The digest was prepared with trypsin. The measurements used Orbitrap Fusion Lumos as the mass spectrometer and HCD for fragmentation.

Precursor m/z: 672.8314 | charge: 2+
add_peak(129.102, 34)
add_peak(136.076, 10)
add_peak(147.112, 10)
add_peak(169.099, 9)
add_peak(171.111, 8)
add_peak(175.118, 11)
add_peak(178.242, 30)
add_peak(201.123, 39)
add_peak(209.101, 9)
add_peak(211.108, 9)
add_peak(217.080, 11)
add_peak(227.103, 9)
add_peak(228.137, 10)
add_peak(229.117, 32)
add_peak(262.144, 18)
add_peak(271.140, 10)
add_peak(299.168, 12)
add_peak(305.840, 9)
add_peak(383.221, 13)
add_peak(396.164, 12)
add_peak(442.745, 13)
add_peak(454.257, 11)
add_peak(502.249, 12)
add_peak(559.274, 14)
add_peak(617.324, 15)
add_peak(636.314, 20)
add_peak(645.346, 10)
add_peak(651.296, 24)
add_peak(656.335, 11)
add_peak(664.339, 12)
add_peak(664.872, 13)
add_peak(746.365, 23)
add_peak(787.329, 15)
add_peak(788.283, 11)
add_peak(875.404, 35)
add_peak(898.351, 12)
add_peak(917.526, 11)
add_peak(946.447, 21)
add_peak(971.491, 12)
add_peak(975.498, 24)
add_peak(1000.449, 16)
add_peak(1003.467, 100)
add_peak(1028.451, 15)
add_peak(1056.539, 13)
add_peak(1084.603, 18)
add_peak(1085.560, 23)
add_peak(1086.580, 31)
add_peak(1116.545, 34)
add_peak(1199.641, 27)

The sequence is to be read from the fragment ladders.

In neutral form, the 2+ precursor at m/z 672.8314 has a mass of 1343.648 Da.

Take water plus a proton (19.018) as the start and read the y series from the C-terminus:
y1 175.118: +156.100 = R
y3 383.221: +208.103 = a gap (could be A + H, in either order)
y4 454.257: +71.036 = A
y5 617.324: +163.067 = Y
y6 746.365: +129.041 = E
y7 875.404: +129.039 = E
y8 946.447: +71.043 = A
y9 1003.467: +57.020 = G
y10 1116.545: +113.078 = L/I
Subtract the last y ion from the whole peptide (MH+): 228.11 = a gap (could be D + L/I, or E + V, or M + P, in either order)

That gives <gap 228.11>LGAEEYA<gap 208.103>R; these steps do not settle the rest. L is written for L/I.

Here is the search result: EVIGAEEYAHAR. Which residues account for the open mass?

The gap of 228.11 is EV, calculated 228.111.
The gap of 208.103 is HA, calculated 208.096.
The peptide's calculated mass is 1343.647 Da.

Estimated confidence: very strong, 99%
Peaks accounted for: imm Y at 136.076, y(1) at 175.118, a(2) at 201.123, b(2)-H2O at 211.108, b(2) at 229.117, y(3) at 383.221, y(4) at 454.257, y(5) at 617.324, y(6) at 746.365, y(7) at 875.404, y(8) at 946.447, y(9) at 1003.467, y(10) at 1116.545